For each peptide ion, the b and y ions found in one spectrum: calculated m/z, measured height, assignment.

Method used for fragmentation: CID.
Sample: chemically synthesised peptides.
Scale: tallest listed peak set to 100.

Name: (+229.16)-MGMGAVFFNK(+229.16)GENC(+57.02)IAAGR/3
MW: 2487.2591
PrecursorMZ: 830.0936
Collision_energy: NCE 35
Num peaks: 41
244.153 2 y5²⁺
303.178 7 y3
361.211 20 b1
374.215 11 y4
418.232 18 b2
445.711 2 y8²⁺
474.222 4 y9²⁺
487.299 27 y5
549.273 22 b3
606.294 20 b4
647.329 18 y6
652.851 29 y10²⁺
677.331 62 b5
709.872 16 y11²⁺
761.372 44 y7
771.422 71 b10²⁺
776.400 71 b6
783.406 40 y12²⁺
799.933 42 b11²⁺
856.941 53 y13²⁺
864.454 67 b12²⁺
890.415 11 y8
906.475 29 y14²⁺
921.476 40 b13²⁺
923.468 40 b7
941.993 22 y15²⁺
947.436 62 y9
970.504 64 y16²⁺
1001.491 49 b14²⁺
1036.024 16 y17²⁺
1058.033 42 b15²⁺
1064.535 100 y18²⁺
1070.536 24 b8
1093.552 42 b16²⁺
1129.070 13 b17²⁺
1157.581 80 b18²⁺
1184.579 13 b9
1304.694 9 y10
1418.737 9 y11
1565.806 4 y12
1712.874 4 y13

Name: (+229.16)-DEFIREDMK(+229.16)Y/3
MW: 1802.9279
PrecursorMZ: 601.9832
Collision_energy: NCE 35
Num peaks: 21
182.081 2 y1
345.197 21 b1
393.207 1 y4²⁺
445.750 13 b5²⁺
457.728 2 y5²⁺
474.240 20 b2
510.272 11 b6²⁺
535.779 13 y6²⁺
539.339 21 y2
567.785 100 b7²⁺
592.321 3 y7²⁺
621.308 25 b3
633.305 5 b8²⁺
665.855 36 y8²⁺
670.380 67 y3
730.376 60 y9²⁺
734.392 21 b4
785.406 12 y4
811.934 4 b9²⁺
914.449 13 y5
1134.563 3 b7

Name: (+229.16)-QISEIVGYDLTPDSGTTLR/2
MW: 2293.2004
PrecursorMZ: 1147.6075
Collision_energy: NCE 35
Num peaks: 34
358.229 15 b1
471.313 15 b2
490.298 6 y4
530.785 6 y10²⁺
547.320 4 y5
558.345 15 b3
588.299 2 y11²⁺
634.352 85 y6
669.830 13 y12²⁺
687.387 59 b4
800.472 70 b5
804.417 9 y15²⁺
846.432 52 y8
868.939 4 y16²⁺
899.540 48 b6
912.455 4 y17²⁺
947.479 19 y9
956.561 30 b7
968.997 7 y18²⁺
1060.563 100 y10
1119.625 28 b8
1175.590 22 y11
1234.652 65 b9
1338.654 20 y12
1347.736 20 b10
1395.675 76 y13
1448.783 37 b11
1494.743 31 y14
1607.828 19 y15
1660.863 30 b13
1736.870 7 y16
1823.902 17 y17
1905.964 2 b16
1936.986 9 y18

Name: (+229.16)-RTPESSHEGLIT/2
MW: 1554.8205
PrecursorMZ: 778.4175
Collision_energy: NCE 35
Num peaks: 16
386.271 2 b1
487.319 1 b2
512.772 8 b7²⁺
577.294 16 b8²⁺
584.372 1 b3
605.804 31 b9²⁺
662.346 100 b10²⁺
669.357 3 y6
713.414 6 b4
718.888 58 b11²⁺
756.389 13 y7
843.421 2 y8
887.478 2 b6
1024.537 3 b7
1069.516 2 y10
1170.564 1 y11

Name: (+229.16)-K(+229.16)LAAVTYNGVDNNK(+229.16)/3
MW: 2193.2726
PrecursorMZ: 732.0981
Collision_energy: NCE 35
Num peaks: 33
350.760 7 b2²⁺
376.276 17 y1
386.278 14 b3²⁺
421.797 31 b4²⁺
471.331 48 b5²⁺
490.319 17 y2
495.264 7 y7²⁺
521.855 62 b6²⁺
576.796 7 y8²⁺
587.428 10 b1
603.387 31 b7²⁺
604.362 66 y3
627.320 3 y9²⁺
660.408 100 b8²⁺
676.854 7 y10²⁺
688.919 41 b9²⁺
700.512 79 b2
719.389 59 y4
738.453 3 b10²⁺
771.549 7 b3
795.966 52 b11²⁺
818.457 10 y5
842.586 10 b4
852.988 7 b12²⁺
875.478 41 y6
910.009 10 b13²⁺
941.655 10 b5
989.521 17 y7
1042.703 10 b6
1152.585 10 y8
1205.766 7 b7
1253.632 7 y9
1319.809 3 b8

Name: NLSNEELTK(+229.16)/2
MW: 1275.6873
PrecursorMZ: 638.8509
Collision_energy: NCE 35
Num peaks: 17
228.134 14 b2
315.166 7 b3
376.276 89 y1
429.209 4 b4
477.323 100 y2
481.771 3 y6²⁺
525.287 23 y7²⁺
558.252 29 b5
581.829 10 y8²⁺
590.407 44 y3
687.294 13 b6
719.450 37 y4
800.378 23 b7
848.493 18 y5
901.426 24 b8
962.536 21 y6
1049.568 41 y7

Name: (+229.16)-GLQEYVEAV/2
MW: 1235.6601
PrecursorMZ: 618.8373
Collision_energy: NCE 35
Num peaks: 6
318.166 25 y3
580.298 12 y5
820.440 37 b5
919.509 100 b6
1048.551 62 b7
1119.588 12 b8

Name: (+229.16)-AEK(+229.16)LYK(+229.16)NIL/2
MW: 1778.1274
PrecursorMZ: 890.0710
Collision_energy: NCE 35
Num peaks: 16
301.207 4 b1
430.250 6 b2
532.331 1 b5²⁺
675.450 14 y7²⁺
710.960 27 b6²⁺
716.487 12 y4
739.971 7 y8²⁺
767.982 100 b7²⁺
787.508 14 b3
824.524 62 b8²⁺
879.550 8 y5
900.592 10 b4
992.634 11 y6
1063.655 12 b5
1349.892 8 y7
1478.935 4 y8

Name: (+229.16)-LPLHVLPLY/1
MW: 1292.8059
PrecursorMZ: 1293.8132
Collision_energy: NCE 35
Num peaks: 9
440.307 1 b2
553.391 6 b3
690.450 32 b4
741.429 2 y6
789.518 60 b5
902.602 100 b6
951.566 17 y8
999.655 3 b7
1112.739 22 b8

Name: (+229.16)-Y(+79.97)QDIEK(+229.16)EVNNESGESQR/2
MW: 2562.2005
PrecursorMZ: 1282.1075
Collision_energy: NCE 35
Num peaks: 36
390.210 11 y3
473.200 10 b1
519.252 4 y4
560.255 1 y10²⁺
576.274 15 y5
601.258 9 b2
663.306 50 y6
716.285 100 b3
772.394 4 b8²⁺
792.348 20 y7
829.369 18 b4
867.926 5 y13²⁺
886.437 6 b10²⁺
906.391 40 y8
924.468 28 y14²⁺
958.412 52 b5
981.982 10 y15²⁺
994.474 5 b12²⁺
1020.434 47 y9
1022.985 13 b13²⁺
1046.011 11 y16²⁺
1087.506 8 b14²⁺
1119.503 55 y10
1131.022 7 b15²⁺
1195.052 51 b16²⁺
1248.545 56 y11
1315.670 27 b6
1444.713 27 b7
1543.781 28 b8
1605.803 58 y12
1657.824 24 b9
1734.846 15 y13
1771.867 10 b10
1847.930 94 y14
1900.909 22 b11
1962.957 7 y15

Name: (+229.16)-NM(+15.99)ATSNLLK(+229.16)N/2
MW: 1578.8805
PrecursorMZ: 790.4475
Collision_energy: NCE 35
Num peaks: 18
344.213 2 b1
490.319 3 y2
491.249 2 b2
562.286 1 b3
603.403 2 y3
618.845 5 y9²⁺
663.333 1 b4
716.487 2 y4
724.421 18 b9²⁺
750.365 100 b5
830.530 1 y5
864.408 1 b6
917.562 2 y6
977.492 2 b7
1018.609 3 y7
1089.646 2 y8
1090.576 3 b8
1236.682 1 y9

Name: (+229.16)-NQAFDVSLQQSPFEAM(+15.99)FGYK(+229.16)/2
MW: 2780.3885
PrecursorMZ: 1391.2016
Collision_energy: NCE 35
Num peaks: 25
472.272 8 b2
539.339 4 y2
543.309 12 b3
596.361 12 y3
690.377 12 b4
743.429 15 y4
805.404 100 b5
890.464 4 y5
904.473 42 b6
961.501 12 y6
991.505 27 b7
1104.589 15 b8
1232.647 31 b9
1334.665 31 y9
1360.706 65 b10
1421.697 15 y10
1447.738 27 b11
1549.756 8 y11
1677.814 8 y12
1691.859 4 b13
1790.898 4 y13
1820.902 12 b14
1877.931 12 y14
1891.939 4 b15
1976.999 12 y15